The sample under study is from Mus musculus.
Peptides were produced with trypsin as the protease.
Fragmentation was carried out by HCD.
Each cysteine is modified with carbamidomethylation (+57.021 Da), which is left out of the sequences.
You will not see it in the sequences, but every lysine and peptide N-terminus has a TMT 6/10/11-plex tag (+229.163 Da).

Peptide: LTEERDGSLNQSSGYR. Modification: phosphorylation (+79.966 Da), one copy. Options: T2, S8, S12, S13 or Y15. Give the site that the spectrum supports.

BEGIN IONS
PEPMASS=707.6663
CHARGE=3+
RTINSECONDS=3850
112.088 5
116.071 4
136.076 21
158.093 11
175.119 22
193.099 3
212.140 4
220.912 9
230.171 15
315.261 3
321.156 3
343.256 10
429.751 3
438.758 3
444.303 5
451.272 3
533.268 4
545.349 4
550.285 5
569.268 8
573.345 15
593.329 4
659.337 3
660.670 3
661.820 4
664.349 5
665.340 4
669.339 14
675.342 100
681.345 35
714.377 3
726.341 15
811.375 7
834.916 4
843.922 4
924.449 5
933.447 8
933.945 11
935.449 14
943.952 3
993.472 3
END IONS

y5 at 569.268 and y8 at 924.449 will fit S8 but will not fit S12. Supporting ion data: y5 at 569.268, y7 at 811.375 and y8 at 924.449. Fit: S8, not S13. Supporting ion data: b5++ at 429.751, b2 at 444.303 and b3 at 573.345. Fit: S8, not T2. The modification lies on S8, hence LTEERDGS[Phospho]LNQSSGYR.

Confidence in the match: confident, 99%
Identified fragments: 175.119 y1, 136.076 immonium Y, 573.345 b3, 230.171 intact tag, 158.093 y1-NH3, 343.256 b1, 569.268 y5, 811.375 y7, 112.088 immonium R-NH3, 550.285 b8-H3PO4++, 444.303 b2, 924.449 y8, 545.349 a3, 315.261 a1, 993.472 y9-H3PO4, 321.156 y2-NH3, 429.751 b5++